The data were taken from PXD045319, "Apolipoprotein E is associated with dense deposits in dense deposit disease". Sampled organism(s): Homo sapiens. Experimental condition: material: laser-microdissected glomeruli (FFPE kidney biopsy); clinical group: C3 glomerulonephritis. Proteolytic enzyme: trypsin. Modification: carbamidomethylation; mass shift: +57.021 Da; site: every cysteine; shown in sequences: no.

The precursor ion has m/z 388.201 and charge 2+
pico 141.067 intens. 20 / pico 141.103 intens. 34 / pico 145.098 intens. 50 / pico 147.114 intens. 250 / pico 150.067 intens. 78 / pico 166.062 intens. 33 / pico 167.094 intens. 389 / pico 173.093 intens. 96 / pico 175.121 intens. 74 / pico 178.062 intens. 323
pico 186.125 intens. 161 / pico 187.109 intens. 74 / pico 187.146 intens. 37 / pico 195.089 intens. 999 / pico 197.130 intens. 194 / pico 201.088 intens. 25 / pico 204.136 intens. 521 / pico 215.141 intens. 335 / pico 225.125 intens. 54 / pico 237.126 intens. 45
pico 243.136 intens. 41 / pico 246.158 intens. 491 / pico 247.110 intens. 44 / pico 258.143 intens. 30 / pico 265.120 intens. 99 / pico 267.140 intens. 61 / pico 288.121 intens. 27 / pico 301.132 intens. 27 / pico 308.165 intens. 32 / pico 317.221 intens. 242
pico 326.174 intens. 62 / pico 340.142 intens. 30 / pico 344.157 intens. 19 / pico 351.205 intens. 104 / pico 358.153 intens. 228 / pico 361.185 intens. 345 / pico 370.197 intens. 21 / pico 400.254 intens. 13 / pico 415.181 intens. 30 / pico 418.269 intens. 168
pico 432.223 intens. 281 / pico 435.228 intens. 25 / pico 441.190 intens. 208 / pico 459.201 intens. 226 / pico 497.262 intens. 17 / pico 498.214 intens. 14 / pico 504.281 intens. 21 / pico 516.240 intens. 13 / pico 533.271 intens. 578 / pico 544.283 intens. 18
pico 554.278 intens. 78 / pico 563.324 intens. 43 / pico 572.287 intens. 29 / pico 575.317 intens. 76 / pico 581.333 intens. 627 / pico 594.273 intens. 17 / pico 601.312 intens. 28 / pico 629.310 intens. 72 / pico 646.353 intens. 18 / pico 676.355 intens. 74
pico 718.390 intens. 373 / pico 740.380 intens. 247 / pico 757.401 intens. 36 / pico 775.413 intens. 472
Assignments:
175.12	y1
215.14	a2
225.13	b2-H2O
243.14	b2
246.16	y2
267.14	y5 2+
288.12	int TAD
326.17	b3-H2O
344.16	y3-NH3
361.19	y3
432.22	y4
516.24	y5-NH3
533.27	y5
646.35	y6
Call: ELTADAR
Confidence: confident
Close rivals: -
Theoretical neutral mass: 774.3872 Da; Observed mass: 774.387 Da; Order not shown by the fragments: none